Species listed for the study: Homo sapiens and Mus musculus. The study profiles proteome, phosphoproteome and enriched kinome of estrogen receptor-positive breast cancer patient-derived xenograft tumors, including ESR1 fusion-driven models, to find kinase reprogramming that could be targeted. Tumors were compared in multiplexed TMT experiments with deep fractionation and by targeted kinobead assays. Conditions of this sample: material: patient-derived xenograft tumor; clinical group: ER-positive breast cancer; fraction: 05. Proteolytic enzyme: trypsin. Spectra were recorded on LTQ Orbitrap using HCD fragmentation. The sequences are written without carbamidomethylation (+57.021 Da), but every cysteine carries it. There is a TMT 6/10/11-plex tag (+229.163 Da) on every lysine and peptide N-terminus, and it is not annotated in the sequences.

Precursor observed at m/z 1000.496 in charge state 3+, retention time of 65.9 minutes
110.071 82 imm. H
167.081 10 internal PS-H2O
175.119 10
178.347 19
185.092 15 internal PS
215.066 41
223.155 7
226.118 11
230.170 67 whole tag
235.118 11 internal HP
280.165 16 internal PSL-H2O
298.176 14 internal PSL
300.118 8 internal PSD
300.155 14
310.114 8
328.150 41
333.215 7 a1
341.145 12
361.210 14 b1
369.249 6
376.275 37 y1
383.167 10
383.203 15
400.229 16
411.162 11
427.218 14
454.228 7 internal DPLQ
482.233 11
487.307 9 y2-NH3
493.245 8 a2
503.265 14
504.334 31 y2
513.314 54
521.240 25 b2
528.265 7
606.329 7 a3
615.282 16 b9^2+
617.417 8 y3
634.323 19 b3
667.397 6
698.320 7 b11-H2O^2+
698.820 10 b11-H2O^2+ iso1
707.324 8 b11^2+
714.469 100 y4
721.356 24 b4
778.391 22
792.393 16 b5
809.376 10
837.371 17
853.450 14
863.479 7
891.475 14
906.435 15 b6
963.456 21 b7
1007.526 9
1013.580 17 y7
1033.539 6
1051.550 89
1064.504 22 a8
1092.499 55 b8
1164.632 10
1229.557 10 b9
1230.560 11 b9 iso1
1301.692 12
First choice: MCLSANGEHPSLVSCNPSDPLQK, probability 99%
Chemical formula: C120[13C]8H209N33[15N]2O41S3
Calculated mass: 2998.4716 Da
Explained intensity: 57%
Backbone bonds with an ion: 15 of 22
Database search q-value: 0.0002
From protein: Polypeptide N-acetylgalactosaminyltransferase 3 (GALNT3, Q14435)
Position in protein: 604-626
Protein's organism: Homo sapiens
Order taken from the database: P10-S11, L12-N16, P17-D19